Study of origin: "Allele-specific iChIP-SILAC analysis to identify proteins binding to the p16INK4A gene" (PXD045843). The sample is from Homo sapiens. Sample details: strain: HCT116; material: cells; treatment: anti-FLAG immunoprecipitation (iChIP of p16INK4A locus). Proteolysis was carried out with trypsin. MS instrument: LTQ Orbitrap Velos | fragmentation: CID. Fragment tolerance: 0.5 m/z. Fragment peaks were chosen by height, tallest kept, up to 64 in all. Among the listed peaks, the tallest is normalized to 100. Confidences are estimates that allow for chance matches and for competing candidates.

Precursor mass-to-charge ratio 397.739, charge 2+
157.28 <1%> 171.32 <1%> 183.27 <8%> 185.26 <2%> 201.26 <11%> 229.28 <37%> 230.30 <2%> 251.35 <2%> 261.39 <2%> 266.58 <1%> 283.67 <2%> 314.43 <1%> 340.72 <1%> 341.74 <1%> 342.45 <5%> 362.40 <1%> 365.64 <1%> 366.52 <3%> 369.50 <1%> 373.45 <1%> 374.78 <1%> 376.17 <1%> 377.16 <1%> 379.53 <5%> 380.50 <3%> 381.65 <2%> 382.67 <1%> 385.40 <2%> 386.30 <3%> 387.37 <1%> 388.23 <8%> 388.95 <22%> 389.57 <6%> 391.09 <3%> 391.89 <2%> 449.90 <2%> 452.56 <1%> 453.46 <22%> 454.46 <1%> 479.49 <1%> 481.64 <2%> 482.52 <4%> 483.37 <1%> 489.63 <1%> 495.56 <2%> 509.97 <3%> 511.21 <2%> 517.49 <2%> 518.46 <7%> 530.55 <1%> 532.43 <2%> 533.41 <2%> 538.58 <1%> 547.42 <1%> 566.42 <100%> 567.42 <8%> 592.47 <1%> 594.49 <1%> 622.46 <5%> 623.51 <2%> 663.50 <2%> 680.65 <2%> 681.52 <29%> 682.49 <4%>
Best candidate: IDISNVK[+6.0201] (prob. 80%)
Fragment assignments:
- y3, 366.52
- y4, 453.46
- y5, 566.42
- y6, 681.52
- b2, 229.28
- b3, 342.45
- a2, 201.26
- precursor-H2O²⁺, 388.95
- y4 M+1, 454.46
- y5 M+1, 567.42
- y6 M+1, 682.49